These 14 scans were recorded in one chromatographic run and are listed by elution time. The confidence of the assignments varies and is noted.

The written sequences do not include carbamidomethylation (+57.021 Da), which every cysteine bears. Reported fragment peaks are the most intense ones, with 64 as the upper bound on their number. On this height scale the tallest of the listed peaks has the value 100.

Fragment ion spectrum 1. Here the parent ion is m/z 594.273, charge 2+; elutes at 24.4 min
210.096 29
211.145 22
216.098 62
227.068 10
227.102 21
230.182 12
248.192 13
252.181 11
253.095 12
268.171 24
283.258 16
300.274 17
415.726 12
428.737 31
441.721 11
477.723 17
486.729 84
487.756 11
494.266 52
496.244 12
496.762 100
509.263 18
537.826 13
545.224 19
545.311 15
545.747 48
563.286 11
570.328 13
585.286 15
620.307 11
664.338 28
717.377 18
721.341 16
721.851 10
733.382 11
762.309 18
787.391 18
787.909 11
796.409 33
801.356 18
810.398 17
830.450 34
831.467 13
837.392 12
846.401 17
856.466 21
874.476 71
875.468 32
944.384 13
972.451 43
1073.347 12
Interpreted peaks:
268.171: y2 +SR(+6.02)
494.266: y4 +PE
762.309: y6 +TS(+79.97)
972.451: y8 +PL
486.729: y8 2+
216.098: b2 +SQ
563.286: y5-H3PO4
664.338: y6-H3PO4
874.476: y8-H3PO4
477.723: y8-H2O 2+
What it could be:
- SQPLTS(+79.97)PESR(+6.02) (0.95)
- SQPLT(+79.97)SPESR(+6.02) (0.05)
The doubt is over which residue is modified.
Calculated mass: 1186.5327 Da
Organism: Homo sapiens
Measured neutral mass: 1186.531 Da
Residues whose order the peaks leave open: S1-Q2, P3-L4, T5-S6, P7-E8, S9-R10

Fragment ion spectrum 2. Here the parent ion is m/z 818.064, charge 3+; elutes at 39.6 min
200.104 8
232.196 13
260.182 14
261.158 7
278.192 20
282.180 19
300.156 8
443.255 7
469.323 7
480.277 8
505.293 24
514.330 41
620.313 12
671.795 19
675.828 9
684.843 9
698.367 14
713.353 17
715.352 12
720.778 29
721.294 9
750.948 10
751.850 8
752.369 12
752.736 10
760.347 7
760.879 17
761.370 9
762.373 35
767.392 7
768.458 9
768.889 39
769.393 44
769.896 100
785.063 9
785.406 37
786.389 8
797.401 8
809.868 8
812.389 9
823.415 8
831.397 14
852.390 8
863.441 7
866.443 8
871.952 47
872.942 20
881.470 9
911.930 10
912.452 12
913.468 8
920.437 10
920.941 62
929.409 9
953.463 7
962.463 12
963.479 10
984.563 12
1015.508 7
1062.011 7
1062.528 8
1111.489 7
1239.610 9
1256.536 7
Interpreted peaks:
505.293: y4
762.373: y6 +PC
920.941: y17 2+
232.196: b2 +VK(+4.03)
863.441: b8
831.397: y7-H3PO4
871.952: y17-H3PO4 2+
911.930: y17-H2O 2+
962.463: y18-H3PO4 2+
1062.011: y20-H3PO4 2+
514.330: b5-H3PO4
785.406: p-H3PO4 3+
812.389: p-NH3 3+
What it could be:
- VK(+4.03)AQT(+79.97)PPGPSLSGSK(+4.03)S(+79.97)PCPQEK(+4.03) (0.75)
- VK(+4.03)AQT(+79.97)PPGPSLS(+79.97)GSK(+4.03)SPCPQEK(+4.03) (0.05)
- VK(+4.03)AQT(+79.97)PPGPSLSGS(+79.97)K(+4.03)SPCPQEK(+4.03) (0.05)
The doubt is over which residue is modified.
Organism: Homo sapiens
Measured neutral mass: 2451.170 Da

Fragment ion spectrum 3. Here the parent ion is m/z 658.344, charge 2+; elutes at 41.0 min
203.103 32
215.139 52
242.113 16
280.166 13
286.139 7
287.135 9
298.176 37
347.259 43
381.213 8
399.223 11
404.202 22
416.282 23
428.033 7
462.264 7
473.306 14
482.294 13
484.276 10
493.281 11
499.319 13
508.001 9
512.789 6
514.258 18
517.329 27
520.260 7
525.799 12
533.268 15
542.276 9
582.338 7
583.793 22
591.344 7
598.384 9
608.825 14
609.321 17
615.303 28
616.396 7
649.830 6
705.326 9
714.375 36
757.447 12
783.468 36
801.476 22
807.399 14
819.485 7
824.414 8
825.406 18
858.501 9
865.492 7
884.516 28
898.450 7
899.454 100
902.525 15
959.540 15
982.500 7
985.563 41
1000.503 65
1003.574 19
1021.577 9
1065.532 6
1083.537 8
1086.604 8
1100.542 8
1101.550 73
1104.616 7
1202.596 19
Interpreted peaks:
347.259: y3 +PVK(+4.03)
514.258: y4 +S(+79.97)
615.303: y5 +T
714.375: y6 +V
899.454: y8 +GQ
1000.503: y9 +T
1101.550: y10 +T
1202.596: y11 +T
215.139: b2 +LT
416.282: y4-H3PO4
517.329: y5-H3PO4
616.396: y6-H3PO4
825.406: y7-NH3
801.476: y8-H3PO4
902.525: y9-H3PO4
982.500: y9-H2O
1003.574: y10-H3PO4
1083.537: y10-H2O
542.276: y10-H2O 2+
1104.616: y11-H3PO4
298.176: b3-H2O
399.223: b4-H2O
649.830: p-NH3 2+
203.103: TT internal
287.135: TGQ internal
What it could be:
- LTTTGQVTS(+79.97)PVK(+4.03) (0.99)
Calculated mass: 1314.6734 Da
Organism: Homo sapiens
Measured neutral mass: 1314.673 Da
Residues whose order the peaks leave open: G5-Q6, P10-K12

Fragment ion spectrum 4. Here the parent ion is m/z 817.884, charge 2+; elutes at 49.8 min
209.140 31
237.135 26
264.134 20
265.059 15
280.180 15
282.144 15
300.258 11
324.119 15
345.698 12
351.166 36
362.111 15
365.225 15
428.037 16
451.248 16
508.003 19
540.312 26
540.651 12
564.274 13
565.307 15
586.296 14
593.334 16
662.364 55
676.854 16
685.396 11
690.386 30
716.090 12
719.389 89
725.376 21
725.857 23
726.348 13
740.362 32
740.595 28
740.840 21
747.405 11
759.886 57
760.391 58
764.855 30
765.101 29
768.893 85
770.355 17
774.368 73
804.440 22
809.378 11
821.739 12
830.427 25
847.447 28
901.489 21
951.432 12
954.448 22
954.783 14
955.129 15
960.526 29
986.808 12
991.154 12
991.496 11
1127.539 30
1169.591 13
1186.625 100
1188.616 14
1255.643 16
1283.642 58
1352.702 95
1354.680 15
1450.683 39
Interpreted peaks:
280.180: y2 +EK(+4.03)
565.307: y5 +PST
662.364: y6 +P
719.389: y7 +G
847.447: y8 +Q
960.526: y9 +L
1186.625: y11 +PE
1450.683: y13 +PS(+79.97)
774.368: y14 2+ +P
282.144: b3 +SPP
830.427: y8-NH3
1169.591: y11-NH3
1255.643: y12-H3PO4
1352.702: y13-H3PO4
676.854: y13-H3PO4 2+
725.376: y14-H3PO4 2+
264.134: b3-H2O
351.166: b4-H3PO4
768.893: p-H3PO4 2+
809.378: p-NH3 2+
265.059: PS(+79.97) internal
362.111: PPS(+79.97) internal
What it could be:
- SPPS(+79.97)PELQGPPSTEK(+4.03) (0.99)
Calculated mass: 1633.7538 Da
Organism: Homo sapiens
Measured neutral mass: 1633.753 Da
Residues whose order the peaks leave open: P5-E6, P11-T13, E14-K15

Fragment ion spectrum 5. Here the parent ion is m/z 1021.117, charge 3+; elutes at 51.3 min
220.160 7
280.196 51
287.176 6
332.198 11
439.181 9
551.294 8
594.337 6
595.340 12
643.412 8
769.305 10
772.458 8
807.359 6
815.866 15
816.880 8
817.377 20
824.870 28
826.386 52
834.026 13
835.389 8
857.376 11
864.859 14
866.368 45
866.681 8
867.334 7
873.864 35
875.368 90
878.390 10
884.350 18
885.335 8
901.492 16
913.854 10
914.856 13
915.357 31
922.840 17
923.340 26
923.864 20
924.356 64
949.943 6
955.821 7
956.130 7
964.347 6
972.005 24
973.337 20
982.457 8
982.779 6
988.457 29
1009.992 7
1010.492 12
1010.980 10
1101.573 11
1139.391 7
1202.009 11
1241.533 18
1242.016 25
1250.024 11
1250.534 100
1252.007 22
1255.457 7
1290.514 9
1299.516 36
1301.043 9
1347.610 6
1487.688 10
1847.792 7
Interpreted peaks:
643.412: y5
772.458: y6 +E
901.492: y7 +E
1101.573: y9 +AE
551.294: y9 2+
915.357: y15 2+
1299.516: y22 2+
332.198: b3 +ALF
1347.610: b12
1487.688: y13-H3PO4
866.368: y15-H3PO4 2+
1202.009: y21-H3PO4 2+
1250.534: y22-H3PO4 2+
1290.514: y22-H2O 2+
914.856: b16-NH3 2+
988.457: p-H3PO4 3+
439.181: PPED internal
What it could be:
- ALFK(+4.03)PPEDSQDDESDS(+79.97)DAEEEQTTK(+4.03)R(+6.02) (0.50)
- ALFK(+4.03)PPEDSQDDES(+79.97)DSDAEEEQTTK(+4.03)R(+6.02) (0.40)
The doubt is over which residue is modified.
Organism: Homo sapiens
Measured neutral mass: 3060.329 Da

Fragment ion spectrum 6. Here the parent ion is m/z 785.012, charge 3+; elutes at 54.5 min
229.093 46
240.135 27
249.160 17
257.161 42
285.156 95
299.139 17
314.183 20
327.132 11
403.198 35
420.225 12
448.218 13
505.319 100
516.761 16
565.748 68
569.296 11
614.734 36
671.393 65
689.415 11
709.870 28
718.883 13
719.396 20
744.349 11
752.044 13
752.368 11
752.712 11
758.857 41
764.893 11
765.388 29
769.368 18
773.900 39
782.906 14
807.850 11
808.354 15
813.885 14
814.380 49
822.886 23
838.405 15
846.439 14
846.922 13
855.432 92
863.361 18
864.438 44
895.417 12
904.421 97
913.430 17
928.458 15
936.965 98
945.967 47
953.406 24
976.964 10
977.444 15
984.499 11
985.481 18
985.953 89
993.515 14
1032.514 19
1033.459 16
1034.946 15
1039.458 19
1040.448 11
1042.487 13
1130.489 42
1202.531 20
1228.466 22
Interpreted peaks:
505.319: y4
769.368: y6 +PS(+79.97)
807.850: y12 2+
953.406: y14 2+ +YQ
1034.946: y15 2+ +Y
285.156: b3 +GNI
448.218: b4 +Y
671.393: y6-H3PO4
838.405: y7-H3PO4
569.296: y9-H3PO4 2+
758.857: y12-H3PO4 2+
822.886: y13-H3PO4 2+
863.361: y13-NH3 2+
904.421: y14-H3PO4 2+
985.953: y15-H3PO4 2+
1042.487: y16-H3PO4 2+
808.354: b7-H2O
257.161: a3
420.225: a4
What it could be:
- GNIYYQSYEHR(+6.02)S(+79.97)PS(+79.97)PNIR(+6.02) (0.95)
Calculated mass: 2352.0128 Da
Organism: Homo sapiens
Measured neutral mass: 2352.014 Da
Residues whose order the peaks leave open: G1-I3, Y5-Q6, S7-S12, P13-S14, P15-R18

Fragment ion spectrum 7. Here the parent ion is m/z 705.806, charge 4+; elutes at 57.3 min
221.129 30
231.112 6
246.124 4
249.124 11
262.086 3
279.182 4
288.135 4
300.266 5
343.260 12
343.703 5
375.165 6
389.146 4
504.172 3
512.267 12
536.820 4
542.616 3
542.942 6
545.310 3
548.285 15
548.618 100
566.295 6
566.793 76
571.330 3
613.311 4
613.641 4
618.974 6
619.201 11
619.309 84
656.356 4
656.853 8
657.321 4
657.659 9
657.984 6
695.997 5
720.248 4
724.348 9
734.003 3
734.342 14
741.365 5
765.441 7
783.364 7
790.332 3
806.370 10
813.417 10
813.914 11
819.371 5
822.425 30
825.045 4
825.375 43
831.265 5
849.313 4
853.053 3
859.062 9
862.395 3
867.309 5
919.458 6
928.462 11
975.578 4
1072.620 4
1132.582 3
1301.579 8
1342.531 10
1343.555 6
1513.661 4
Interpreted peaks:
343.260: y2 +R(+6.02)R(+6.02)
279.182: y4 2+ +VD
343.703: y5 2+ +E
1132.582: y9
566.793: y9 2+
822.425: y13 2+
548.618: y13 3+
928.462: y15 2+ +PD
619.309: y15 3+
657.659: y16 3+ +D
695.997: y17 3+ +D
734.342: y18 3+ +D
783.364: y19 3+ +F
249.124: b2 +FT
813.417: y13-H2O 2+
813.914: y13-NH3 2+
919.458: y15-H2O 2+
231.112: b2-H2O
288.135: b3-H2O
375.165: b4-H3PO4
867.309: b8-H3PO4
221.129: a2
512.267: DPHR(+6.02) internal
724.348: PDPHR(+6.02)D internal
What it could be:
- FTGS(+79.97)FDDDPDPHR(+6.02)DPYGEEVDR(+6.02)R(+6.02) (0.85)
- FT(+79.97)GSFDDDPDPHR(+6.02)DPYGEEVDR(+6.02)R(+6.02) (0.10)
The doubt is over which residue is modified.
Calculated mass: 2819.1959 Da
Organism: Homo sapiens
Measured neutral mass: 2819.195 Da
Residues whose order the peaks leave open: F1-T2, G3-S4, P9-D10, P11-D14, P15-E18, V20-D21

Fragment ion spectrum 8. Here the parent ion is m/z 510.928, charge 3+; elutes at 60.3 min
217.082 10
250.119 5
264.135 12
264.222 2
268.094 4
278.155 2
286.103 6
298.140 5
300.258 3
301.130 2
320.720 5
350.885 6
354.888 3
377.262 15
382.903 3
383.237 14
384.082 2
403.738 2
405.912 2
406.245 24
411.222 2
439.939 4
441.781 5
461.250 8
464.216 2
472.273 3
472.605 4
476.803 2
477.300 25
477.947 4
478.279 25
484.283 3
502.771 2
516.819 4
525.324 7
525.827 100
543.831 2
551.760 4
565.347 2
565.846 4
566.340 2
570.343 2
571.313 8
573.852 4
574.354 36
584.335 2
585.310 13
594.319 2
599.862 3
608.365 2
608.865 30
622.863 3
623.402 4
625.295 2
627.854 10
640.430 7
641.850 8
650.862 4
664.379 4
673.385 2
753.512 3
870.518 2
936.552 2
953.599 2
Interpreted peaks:
640.430: y5
320.720: y5 2+
753.512: y6 +L
377.262: y6 2+
441.781: y7 2+ +E
953.599: y8 +A
477.300: y8 2+
525.827: y9 2+ +P
574.354: y10 2+ +P
383.237: y10 3+
217.082: b2 +SE
384.082: b3 +S(+79.97)
623.402: y5-NH3
516.819: y9-H2O 2+
565.347: y10-H2O 2+
565.846: y10-NH3 2+
608.865: y11-H3PO4 2+
673.385: y12-H3PO4 2+
286.103: b3-H3PO4
298.140: PAE internal
411.222: PAEL internal
What it could be:
- SES(+79.97)PPAELPSLR(+6.02)R(+6.02) (0.99)
Calculated mass: 1529.7642 Da
Organism: Homo sapiens
Measured neutral mass: 1529.762 Da
Residues whose order the peaks leave open: S1-E2, P9-R13

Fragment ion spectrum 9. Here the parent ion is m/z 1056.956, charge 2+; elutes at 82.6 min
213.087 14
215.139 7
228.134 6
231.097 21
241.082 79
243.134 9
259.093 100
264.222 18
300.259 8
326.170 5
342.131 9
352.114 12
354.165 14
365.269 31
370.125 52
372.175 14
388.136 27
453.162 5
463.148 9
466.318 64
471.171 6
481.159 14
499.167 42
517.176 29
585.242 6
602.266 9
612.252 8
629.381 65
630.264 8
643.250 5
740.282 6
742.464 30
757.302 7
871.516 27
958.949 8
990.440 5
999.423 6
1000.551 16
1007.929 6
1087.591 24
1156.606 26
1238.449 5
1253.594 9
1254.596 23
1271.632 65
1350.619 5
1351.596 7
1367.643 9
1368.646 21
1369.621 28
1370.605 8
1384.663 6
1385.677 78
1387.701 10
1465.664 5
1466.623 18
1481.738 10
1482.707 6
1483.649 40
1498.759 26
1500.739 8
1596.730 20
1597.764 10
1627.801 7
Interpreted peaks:
264.222: y2 +IK(+4.03)
365.269: y3 +T
466.318: y4 +T
629.381: y5 +Y
742.464: y6 +L
871.516: y7 +E
1000.551: y8 +E
1087.591: y9 +S
1254.596: y10 +S(+79.97)
1369.621: y11 +D
1483.649: y12 +N
1596.730: y13 +L
259.093: b2 +EE
388.136: b3 +E
517.176: b4 +E
630.264: b5 +L
1156.606: y10-H3PO4
1271.632: y11-H3PO4
1351.596: y11-H2O
1385.677: y12-H3PO4
1466.623: y12-NH3
1498.759: y13-H3PO4
1627.801: y14-H3PO4
241.082: b2-H2O
370.125: b3-H2O
499.167: b4-H2O
612.252: b5-H2O
231.097: a2
602.266: a5
215.139: TI internal
228.134: LN internal
243.134: EL internal
354.165: EEL-H2O internal
372.175: EEL internal
What it could be:
- EEEELNDS(+79.97)SEELYTTIK(+4.03) (0.90)
- EEEELNDSS(+79.97)EELYTTIK(+4.03) (0.05)
The doubt is over which residue is modified.
Calculated mass: 2111.8973 Da
Organism: Homo sapiens
Measured neutral mass: 2111.897 Da
Residues whose order the peaks leave open: I16-K17

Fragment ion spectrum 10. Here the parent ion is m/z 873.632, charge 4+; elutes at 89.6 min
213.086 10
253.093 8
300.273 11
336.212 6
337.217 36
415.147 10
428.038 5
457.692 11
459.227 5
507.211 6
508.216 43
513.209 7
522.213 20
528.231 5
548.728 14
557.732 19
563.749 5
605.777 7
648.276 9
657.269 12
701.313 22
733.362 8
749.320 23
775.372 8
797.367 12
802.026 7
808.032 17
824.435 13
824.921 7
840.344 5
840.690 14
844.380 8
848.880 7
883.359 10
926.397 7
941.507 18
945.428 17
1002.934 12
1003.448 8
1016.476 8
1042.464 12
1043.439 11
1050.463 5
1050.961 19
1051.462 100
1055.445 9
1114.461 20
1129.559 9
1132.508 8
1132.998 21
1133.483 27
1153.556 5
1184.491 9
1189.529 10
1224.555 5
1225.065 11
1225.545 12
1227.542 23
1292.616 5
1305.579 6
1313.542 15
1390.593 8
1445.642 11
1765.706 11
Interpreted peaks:
337.217: y2 +WK(+4.03)
797.367: y6
926.397: y7 +E
1055.445: y8 +E
528.231: y8 2+
1184.491: y9 +E
1313.542: y10 +E
657.269: y10 2+
1445.642: y11 +K(+4.03)
844.380: y13 2+ +LE
945.428: y15 2+ +SD
1002.934: y16 2+ +D
1051.462: y17 2+ +P
701.313: y17 3+
1132.998: y18 2+ +Y
1189.529: y19 2+ +L
1225.065: y20 2+ +A
1043.439: b9
522.213: b9 2+
1114.461: b10 +A
557.732: b10 2+
1227.542: b11 +L
1390.593: b12 +Y
1042.464: y17-H2O 2+
648.276: b6-H3PO4
749.320: b7-H3PO4
415.147: b7-H2O 2+
513.209: b9-H2O 2+
1016.476: b10-H3PO4
548.728: b10-H2O 2+
1129.559: b11-H3PO4
1292.616: b12-H3PO4
213.086: PD internal
What it could be:
- T(+79.97)PDTNHTPVALYPDSDLEK(+4.03)EEEESEEDWK(+4.03) (0.85)
- TPDTNHT(+79.97)PVALYPDSDLEK(+4.03)EEEESEEDWK(+4.03) (0.10)
- TPDT(+79.97)NHTPVALYPDSDLEK(+4.03)EEEESEEDWK(+4.03) (0.05)
The doubt is over which residue is modified.
Calculated mass: 3490.5065 Da
Organism: Homo sapiens
Measured neutral mass: 3490.499 Da
Residues whose order the peaks leave open: T1-V9, S15-D16, L17-E18, S24-D27, W28-K29

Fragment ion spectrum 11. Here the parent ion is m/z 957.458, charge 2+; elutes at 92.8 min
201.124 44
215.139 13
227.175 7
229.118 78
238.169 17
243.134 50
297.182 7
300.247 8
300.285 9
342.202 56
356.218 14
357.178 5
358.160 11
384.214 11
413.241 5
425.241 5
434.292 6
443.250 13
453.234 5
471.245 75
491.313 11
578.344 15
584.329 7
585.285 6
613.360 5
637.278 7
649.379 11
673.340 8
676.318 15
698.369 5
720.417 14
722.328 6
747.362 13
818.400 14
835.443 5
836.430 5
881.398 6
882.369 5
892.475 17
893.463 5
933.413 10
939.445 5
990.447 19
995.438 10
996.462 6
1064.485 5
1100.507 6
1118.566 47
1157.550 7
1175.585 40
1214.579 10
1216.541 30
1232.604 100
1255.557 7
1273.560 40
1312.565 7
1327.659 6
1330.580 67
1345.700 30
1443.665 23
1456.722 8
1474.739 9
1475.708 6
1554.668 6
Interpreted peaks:
238.169: y2 +SK(+4.03)
676.318: y6
747.362: y7 +A
818.400: y8 +A
933.413: y9 +D
990.447: y10 +G
1216.541: y12 +PE
1273.560: y13 +G
637.278: y13 2+
1330.580: y14 +G
1443.665: y15 +L
722.328: y15 2+
229.118: b2 +DI
342.202: b3 +L
471.245: b4 +E
584.329: b5 +L
698.369: b7 +GG
434.292: y4-H3PO4
491.313: y5-H3PO4
578.344: y6-H3PO4
649.379: y7-H3PO4
720.417: y8-H3PO4
835.443: y9-H3PO4
892.475: y10-H3PO4
1118.566: y12-H3PO4
1175.585: y13-H3PO4
1255.557: y13-H2O
1232.604: y14-H3PO4
1312.565: y14-H2O
1345.700: y15-H3PO4
673.340: y15-H3PO4 2+
1474.739: y16-H3PO4
1554.668: y16-H2O
453.234: b4-H2O
201.124: a2
443.250: a4
215.139: LE-CO internal
227.175: IL internal
243.134: LE internal
356.218: ILE internal
357.178: ELGG internal
413.241: LELG internal
What it could be:
- DILELGGPEGDAASGT(+79.97)ISK(+4.03) (0.80)
- DILELGGPEGDAASGTIS(+79.97)K(+4.03) (0.15)
The doubt is over which residue is modified.
Organism: Homo sapiens
Measured neutral mass: 1912.901 Da

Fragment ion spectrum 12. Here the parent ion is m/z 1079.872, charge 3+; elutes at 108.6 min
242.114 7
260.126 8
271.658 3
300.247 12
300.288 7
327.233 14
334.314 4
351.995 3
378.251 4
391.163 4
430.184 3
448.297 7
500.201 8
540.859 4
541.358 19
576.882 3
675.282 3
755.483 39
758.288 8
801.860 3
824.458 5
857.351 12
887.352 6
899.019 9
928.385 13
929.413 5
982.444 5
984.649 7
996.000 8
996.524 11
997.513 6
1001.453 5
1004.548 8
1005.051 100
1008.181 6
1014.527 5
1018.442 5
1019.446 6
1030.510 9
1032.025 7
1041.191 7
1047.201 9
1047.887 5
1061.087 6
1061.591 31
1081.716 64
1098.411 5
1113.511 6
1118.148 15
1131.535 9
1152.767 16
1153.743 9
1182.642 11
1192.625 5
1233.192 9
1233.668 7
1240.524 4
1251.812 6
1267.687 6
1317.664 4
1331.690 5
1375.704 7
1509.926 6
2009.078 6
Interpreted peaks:
448.297: y4
755.483: y7 +PPL
378.251: y7 2+
984.649: y9 +PK(+4.03)
1081.716: y10 +P
541.358: y10 2+
1152.767: y11 +A
576.882: y11 2+
1251.812: y12 +V
1509.926: y14 +EE
899.019: y17 2+ +ATD
2009.078: y19 +PD
1005.051: y19 2+
1061.591: y20 2+ +L
1118.148: y21 2+ +L
1182.642: y22 2+ +E
1233.192: y23 2+ +T
260.126: b3 +TTG
391.163: b4 +M
996.524: y19-NH3 2+
1267.687: y24-H3PO4 2+
242.114: b3-H2O
675.282: b7-H3PO4
1018.442: b10-H3PO4
1098.411: b10-H2O
1131.535: b11-H3PO4
1047.201: p-H3PO4 3+
327.233: PPK(+4.03) internal
500.201: PDATD internal
What it could be:
- TTGMSQS(+79.97)TELLPDATDEEVAPPK(+4.03)PPLPGIR(+6.02) (0.70)
- TTGMS(+79.97)QSTELLPDATDEEVAPPK(+4.03)PPLPGIR(+6.02) (0.20)
- TTGMSQST(+79.97)ELLPDATDEEVAPPK(+4.03)PPLPGIR(+6.02) (0.10)
The doubt is over which residue is modified.
Organism: Homo sapiens
Measured neutral mass: 3236.594 Da

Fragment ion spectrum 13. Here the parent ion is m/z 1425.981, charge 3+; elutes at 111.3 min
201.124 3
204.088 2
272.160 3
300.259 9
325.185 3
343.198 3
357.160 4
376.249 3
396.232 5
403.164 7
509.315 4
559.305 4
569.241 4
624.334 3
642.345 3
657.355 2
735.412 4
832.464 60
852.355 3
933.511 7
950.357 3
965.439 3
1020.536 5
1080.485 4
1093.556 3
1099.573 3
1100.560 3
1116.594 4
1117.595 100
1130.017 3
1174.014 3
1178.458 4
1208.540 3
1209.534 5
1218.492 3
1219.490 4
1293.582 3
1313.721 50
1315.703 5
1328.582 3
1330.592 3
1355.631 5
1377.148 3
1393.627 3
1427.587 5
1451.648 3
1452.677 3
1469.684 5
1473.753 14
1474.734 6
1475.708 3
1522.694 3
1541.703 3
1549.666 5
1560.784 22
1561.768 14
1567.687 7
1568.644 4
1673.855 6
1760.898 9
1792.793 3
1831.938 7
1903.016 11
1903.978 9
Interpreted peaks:
396.232: y3 +SQR(+6.02)
509.315: y4 +L
735.412: y6 +PE
832.464: y7 +P
933.511: y8 +T
1020.536: y9 +S
1117.595: y10 +P
559.305: y10 2+
1313.721: y12 +PV
657.355: y12 2+
1473.753: y13 +C
1560.784: y14 +S
1673.855: y15 +L
1760.898: y16 +S
1831.938: y17 +A
1093.556: y21 2+
403.164: b3 +IEC
1178.458: b10
1567.687: b13 +QK(+4.03)E
1792.793: b15 +PQ
1099.573: y10-H2O
1100.560: y10-NH3
569.241: b5-H3PO4
852.355: b8-H3PO4
965.439: b9-H3PO4
1208.540: b11-H3PO4
1469.684: b13-H3PO4
1549.666: b13-H2O
1174.014: b21-H3PO4 2+
1209.534: b22-H3PO4 2+
201.124: SL internal
272.160: ASL internal
343.198: AASL internal
357.160: PQM internal
What it could be:
- IECPS(+79.97)PGELDQK(+4.03)EPQMS(+79.97)PSVAASLSCPVPSTPPELSQR(+6.02) (0.90)
- IECPS(+79.97)PGELDQK(+4.03)EPQMSPS(+79.97)VAASLSCPVPSTPPELSQR(+6.02) (0.05)
The doubt is over which residue is modified.
Calculated mass: 4274.9221 Da
Organism: Homo sapiens
Measured neutral mass: 4274.921 Da
Residues whose order the peaks leave open: I1-C3, P4-D10, Q11-E13, P14-Q15, M16-S17, P18-A21, P27-V28, P33-E34, S36-R38

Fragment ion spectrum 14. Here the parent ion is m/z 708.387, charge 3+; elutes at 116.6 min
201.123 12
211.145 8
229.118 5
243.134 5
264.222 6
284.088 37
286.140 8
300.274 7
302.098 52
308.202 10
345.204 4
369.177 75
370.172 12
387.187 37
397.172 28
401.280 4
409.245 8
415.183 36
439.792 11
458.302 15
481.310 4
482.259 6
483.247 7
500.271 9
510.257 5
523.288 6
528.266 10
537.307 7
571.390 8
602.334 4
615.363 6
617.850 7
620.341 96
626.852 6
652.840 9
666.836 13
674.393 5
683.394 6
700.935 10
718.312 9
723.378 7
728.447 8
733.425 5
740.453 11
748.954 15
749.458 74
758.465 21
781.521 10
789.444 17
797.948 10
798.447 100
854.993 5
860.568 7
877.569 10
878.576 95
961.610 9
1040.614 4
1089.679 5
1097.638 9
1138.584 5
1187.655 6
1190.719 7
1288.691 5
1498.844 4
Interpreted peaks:
264.222: y2 +LK(+4.03)
401.280: y3 +H
458.302: y4 +G
571.390: y5 +I
781.521: y7 +PL
878.576: y8 +P
439.792: y8 2+
1187.655: y11 +GAT(+79.97)
1288.691: y12 +T
1498.844: y14 +PL
798.447: y15 2+ +P
854.993: y16 2+ +I
302.098: b3 +EGD
415.183: b4 +I
528.266: b5 +I
961.610: y9-H3PO4
481.310: y9-H3PO4 2+
1089.679: y11-H3PO4
1190.719: y12-H3PO4
700.935: y14-H3PO4 2+
749.458: y15-H3PO4 2+
789.444: y15-H2O 2+
284.088: b3-H2O
397.172: b4-H2O
510.257: b5-H2O
387.187: a4
500.271: a5
201.123: DI-CO internal
211.145: IP internal
229.118: DI internal
286.140: GDI internal
409.245: PPLT internal
537.307: PPLTGA internal
615.363: PPLIGH internal
What it could be:
- EGDIIPPLTGAT(+79.97)PPLIGHLK(+4.03) (0.99)
Calculated mass: 2122.1377 Da
Organism: Homo sapiens
Measured neutral mass: 2122.139 Da
Residues whose order the peaks leave open: E1-D3, P7-L8, G10-T12, P14-L15, L19-K20

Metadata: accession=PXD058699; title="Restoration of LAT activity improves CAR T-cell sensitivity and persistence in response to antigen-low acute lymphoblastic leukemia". Derived from Homo sapiens. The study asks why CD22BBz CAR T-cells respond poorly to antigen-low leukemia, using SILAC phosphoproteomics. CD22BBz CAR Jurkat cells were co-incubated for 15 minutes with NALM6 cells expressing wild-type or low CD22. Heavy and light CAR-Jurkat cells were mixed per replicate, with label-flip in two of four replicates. Conditions of this sample: strain: Jurkat (CD22BBz CAR clone) co-incubated with NALM6; material: cells; time: 15 min co-incubation; extract: phosphopeptides (TiO2 and Fe-NTA enrichment); fraction: high pH fraction 5. Proteolysis: trypsin. Fragmentation: HCD; instrument: Q Exactive HF-X.